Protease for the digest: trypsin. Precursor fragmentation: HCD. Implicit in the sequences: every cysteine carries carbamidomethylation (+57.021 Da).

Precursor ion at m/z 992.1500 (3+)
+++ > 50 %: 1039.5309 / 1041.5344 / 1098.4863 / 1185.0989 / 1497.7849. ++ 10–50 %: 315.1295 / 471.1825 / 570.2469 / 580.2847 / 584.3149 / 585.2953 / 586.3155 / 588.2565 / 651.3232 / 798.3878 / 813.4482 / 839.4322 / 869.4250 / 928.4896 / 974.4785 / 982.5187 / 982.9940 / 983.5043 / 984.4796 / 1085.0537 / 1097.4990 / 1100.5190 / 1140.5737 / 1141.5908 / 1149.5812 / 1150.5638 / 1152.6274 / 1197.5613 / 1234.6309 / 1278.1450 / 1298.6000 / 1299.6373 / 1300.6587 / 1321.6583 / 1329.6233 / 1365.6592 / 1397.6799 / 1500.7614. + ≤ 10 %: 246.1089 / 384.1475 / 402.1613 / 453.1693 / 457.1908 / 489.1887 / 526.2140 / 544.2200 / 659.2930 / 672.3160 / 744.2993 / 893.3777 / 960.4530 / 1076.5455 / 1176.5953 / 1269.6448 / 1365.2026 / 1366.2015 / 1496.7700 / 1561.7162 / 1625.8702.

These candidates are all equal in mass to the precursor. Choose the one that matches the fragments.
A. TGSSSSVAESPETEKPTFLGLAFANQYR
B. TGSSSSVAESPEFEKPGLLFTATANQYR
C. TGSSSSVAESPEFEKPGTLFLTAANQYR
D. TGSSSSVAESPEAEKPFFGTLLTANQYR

Best fit: A

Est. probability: 99%
Peak assignments: [(1497.78, "y13"), (1185.10, "y21(2+)"), (1039.53, "y9"), (1041.53, "y18(2+)"), (1085.05, "y19(2+)"), (869.43, "y7"), (1149.58, "y20(2+)"), (798.39, "y6"), (1234.63, "y22(2+)"), (1278.15, "y23(2+)"), (1152.63, "y10"), (1321.66, "y24(2+)"), (651.32, "y5"), (588.26, "b7-H2O"), (982.52, "y8"), (928.49, "y16(2+)"), (315.13, "b4-H2O"), (1140.57, "y20-H2O(2+)"), (580.28, "y4"), (813.45, "y14(2+)"), (659.29, "b8-H2O"), (1625.87, "y14"), (1269.64, "y23-NH3(2+)"), (893.38, "b10"), (457.19, "internal-PETE"), (402.16, "b5-H2O"), (489.19, "b6-H2O"), (1176.60, "y21-NH3(2+)"), (246.11, "b3"), (1076.55, "y19-NH3(2+)")]